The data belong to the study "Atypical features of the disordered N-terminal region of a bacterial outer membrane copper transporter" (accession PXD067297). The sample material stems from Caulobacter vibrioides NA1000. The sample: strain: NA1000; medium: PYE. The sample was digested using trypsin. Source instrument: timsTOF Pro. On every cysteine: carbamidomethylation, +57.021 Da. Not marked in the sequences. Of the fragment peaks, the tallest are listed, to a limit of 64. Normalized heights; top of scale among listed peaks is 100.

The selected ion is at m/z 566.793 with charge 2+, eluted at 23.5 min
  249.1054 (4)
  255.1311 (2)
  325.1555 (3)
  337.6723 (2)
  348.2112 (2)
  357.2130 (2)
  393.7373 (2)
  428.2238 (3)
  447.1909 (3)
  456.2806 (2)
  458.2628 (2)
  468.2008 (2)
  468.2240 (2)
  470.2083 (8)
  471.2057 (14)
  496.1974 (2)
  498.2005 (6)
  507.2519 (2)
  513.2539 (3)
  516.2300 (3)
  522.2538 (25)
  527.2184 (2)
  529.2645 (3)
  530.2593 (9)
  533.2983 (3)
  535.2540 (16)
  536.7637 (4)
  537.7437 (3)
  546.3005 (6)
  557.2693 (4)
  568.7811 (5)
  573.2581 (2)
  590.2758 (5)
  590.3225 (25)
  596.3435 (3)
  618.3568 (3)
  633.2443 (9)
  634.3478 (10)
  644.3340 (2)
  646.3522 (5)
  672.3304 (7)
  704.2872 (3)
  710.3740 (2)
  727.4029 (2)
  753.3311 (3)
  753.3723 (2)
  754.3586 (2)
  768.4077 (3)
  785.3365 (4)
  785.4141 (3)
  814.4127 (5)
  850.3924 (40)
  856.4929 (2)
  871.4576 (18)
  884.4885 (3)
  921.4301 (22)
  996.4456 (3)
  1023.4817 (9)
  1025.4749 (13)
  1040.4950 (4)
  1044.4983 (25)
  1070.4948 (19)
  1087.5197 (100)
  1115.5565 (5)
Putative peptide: LVSGVSGQGVTE, likely, 75%
Annotation: y2 = 249.1054, b4 = 357.2130, b5 = 456.2806, y5-NH3 = 516.2300, y6 = 590.2758, b8-H2O = 710.3740, b9 = 785.4141, a10 = 856.4929, b10 = 884.4885